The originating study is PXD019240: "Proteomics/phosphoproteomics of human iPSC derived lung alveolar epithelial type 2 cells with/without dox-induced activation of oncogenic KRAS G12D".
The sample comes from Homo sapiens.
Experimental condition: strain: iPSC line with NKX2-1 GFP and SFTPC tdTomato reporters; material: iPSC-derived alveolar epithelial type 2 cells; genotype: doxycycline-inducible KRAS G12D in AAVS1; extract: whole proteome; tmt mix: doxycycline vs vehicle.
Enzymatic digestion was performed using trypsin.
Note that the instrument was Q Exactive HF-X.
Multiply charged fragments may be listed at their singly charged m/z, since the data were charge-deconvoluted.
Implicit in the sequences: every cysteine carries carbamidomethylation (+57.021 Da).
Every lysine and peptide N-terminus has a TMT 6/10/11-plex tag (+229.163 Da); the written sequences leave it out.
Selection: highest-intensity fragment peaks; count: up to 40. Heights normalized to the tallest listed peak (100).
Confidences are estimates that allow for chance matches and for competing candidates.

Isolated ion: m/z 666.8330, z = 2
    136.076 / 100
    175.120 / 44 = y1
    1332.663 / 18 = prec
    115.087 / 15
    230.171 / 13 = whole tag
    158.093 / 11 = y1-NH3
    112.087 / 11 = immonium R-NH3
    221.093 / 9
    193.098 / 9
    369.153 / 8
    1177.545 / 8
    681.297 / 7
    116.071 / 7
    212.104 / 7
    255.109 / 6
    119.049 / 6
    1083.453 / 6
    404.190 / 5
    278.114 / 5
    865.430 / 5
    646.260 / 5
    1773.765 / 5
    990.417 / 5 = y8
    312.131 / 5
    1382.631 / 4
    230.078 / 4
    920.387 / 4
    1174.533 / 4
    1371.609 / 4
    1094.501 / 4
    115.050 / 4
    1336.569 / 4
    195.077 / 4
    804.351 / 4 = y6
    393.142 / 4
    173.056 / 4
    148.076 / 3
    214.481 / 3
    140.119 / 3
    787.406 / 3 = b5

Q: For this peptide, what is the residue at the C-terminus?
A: R = arginine.

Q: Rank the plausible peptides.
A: LGEEEENQR (99%)

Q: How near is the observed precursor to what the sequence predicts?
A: Calculated m/z: 666.8333; error: -0.4 ppm.

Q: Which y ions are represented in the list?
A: y1, y6 and y8.

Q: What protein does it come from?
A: CWF19-like protein 2 (CWF19L2, Q2TBE0), residues 650 to 658.